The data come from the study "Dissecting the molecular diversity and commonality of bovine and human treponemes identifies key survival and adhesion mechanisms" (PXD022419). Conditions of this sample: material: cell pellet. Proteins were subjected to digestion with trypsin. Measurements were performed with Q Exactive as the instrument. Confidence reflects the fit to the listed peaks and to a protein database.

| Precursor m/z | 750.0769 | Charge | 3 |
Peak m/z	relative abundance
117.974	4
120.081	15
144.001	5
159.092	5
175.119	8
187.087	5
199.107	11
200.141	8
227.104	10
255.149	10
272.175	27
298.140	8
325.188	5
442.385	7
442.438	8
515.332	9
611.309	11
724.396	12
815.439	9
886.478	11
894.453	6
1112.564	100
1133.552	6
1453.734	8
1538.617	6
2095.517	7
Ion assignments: 175.119 (y1); 515.332 (y4); 815.439 (y7); 886.478 (y8); 1112.564 (y10); 272.175 (a2); 199.107 (PE-CO internal); 227.104 (PE internal); 298.140 (PEA internal); 325.188 (PIN internal); 159.092 (immonium W)
Shortlist:
  WIPINTANLIPEAANDVQLR: 90%
PTMs: none; Elemental formula: C101H162N28O30; Calculated monoisotopic mass: 2247.2012 Da; Precursor error: +3.4 ppm; Intensity explained: 63%; Protein match: Alpha-2-macroglobulin domain-containing protein (HMPREF9195_01660, A0AA87NR55); Location: 256-275; Observed mass: 2247.209 Da; Residues the ladder does not order: W1-I10, P11-E12, A14-D16, V17-L19